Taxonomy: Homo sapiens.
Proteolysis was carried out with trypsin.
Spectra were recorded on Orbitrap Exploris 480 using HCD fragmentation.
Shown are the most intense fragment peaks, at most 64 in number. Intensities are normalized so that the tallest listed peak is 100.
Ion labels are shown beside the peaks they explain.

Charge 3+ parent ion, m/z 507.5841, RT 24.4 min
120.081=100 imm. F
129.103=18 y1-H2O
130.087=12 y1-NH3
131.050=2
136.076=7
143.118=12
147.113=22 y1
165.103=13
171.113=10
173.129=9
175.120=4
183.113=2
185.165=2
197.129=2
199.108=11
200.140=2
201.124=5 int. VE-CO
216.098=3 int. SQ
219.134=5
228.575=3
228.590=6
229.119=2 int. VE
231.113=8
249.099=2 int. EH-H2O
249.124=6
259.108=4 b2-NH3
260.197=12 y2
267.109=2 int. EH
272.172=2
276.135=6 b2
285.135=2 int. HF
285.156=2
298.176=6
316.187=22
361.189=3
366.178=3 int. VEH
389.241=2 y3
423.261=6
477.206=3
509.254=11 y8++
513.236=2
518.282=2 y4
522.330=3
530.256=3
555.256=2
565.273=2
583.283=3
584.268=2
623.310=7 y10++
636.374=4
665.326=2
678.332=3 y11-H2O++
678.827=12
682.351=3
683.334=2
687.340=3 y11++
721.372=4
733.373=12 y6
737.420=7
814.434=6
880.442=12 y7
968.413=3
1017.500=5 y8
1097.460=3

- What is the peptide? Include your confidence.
  FQVEHFSQEELK (confident, 99%)
Probably mixed in: EFTNVYIK, charge 2, m/z 507.27; its peaks: 423.261 = y3, 522.330 = y4, 636.374 = y5, 737.420 = y6